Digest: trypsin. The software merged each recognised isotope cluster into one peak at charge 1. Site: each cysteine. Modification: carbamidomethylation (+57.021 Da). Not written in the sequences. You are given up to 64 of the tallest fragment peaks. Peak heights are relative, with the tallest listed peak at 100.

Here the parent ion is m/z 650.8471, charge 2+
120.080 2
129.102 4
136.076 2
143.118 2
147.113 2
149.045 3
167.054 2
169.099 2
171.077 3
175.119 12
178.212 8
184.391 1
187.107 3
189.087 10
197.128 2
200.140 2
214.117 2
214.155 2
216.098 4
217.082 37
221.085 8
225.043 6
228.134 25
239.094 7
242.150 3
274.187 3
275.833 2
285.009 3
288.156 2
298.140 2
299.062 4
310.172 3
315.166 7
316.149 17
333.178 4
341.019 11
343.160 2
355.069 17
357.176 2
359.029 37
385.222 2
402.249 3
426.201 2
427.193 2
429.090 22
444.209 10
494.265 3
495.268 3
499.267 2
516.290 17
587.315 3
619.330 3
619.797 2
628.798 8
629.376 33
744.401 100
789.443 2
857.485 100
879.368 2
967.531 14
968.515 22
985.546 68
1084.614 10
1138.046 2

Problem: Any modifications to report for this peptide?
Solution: No, nothing to report.

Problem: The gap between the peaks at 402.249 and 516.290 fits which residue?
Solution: Taking the difference yields 114.041, in agreement with asparagine (N), residue mass 114.043.

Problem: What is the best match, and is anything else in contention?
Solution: TDVQIDINQVR - 99%

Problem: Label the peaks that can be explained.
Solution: y1 175.119, y2 274.187, y3 402.249, y4 516.290, y5 629.376, y6 744.401, y7 857.485, y8 985.546, y9 1084.614, b2 217.082, b3 316.149, b4 444.209, y3-NH3 385.222, y4-NH3 499.267, y8-H2O 967.531, y8-NH3 968.515, b3-H2O 298.140, b4-H2O 426.201, a2 189.087, a3 288.156, internal-VQ-CO 200.140, internal-QI-CO 214.155, internal-VQ 228.134, internal-QI 242.150, internal-DVQ 343.160, internal-QID 357.176